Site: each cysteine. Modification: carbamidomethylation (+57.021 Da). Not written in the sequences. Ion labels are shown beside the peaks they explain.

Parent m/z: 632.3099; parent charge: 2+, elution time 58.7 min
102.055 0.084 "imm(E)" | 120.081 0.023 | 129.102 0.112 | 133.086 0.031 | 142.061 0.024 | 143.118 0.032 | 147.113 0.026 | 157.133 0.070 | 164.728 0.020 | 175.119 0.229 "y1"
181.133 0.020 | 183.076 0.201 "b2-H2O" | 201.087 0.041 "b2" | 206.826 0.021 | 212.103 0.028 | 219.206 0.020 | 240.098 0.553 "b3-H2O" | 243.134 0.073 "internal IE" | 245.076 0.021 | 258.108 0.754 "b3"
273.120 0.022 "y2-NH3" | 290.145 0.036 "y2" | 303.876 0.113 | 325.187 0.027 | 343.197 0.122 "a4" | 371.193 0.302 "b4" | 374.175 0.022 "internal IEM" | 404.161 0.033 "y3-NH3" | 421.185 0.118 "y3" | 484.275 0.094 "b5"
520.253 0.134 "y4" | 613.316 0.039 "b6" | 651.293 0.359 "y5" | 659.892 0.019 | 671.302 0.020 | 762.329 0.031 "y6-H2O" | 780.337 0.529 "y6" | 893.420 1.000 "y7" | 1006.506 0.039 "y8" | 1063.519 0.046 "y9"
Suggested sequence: [+27.9949]-ATGIIEMVMDR
ID confidence: moderate
Also possible: AT[+27.9949]GIIEMVMDR (very weak)
Localization is not certain.
Neutral mass: 1262.605 Da

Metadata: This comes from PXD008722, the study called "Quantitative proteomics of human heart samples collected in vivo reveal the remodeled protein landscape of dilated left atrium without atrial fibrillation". In terms of species, the sample is from Homo sapiens. Tissue homogenized, TCA precipitated, reduced/alkylated, Lys-C/trypsin in-solution digest, C18 SepPak desalting, high-pH reversed-phase prefractionation into 12 fractions; nano-LC C18 1 h gradient, Q Exactive HF, positive ESI, data-dependent Top12 HCD. The sample: material: right atrium biopsy; clinical group: mitral valve regurgitation; fraction: 10. Peptides were generated by digestion with trypsin. The fragmentation method was HCD.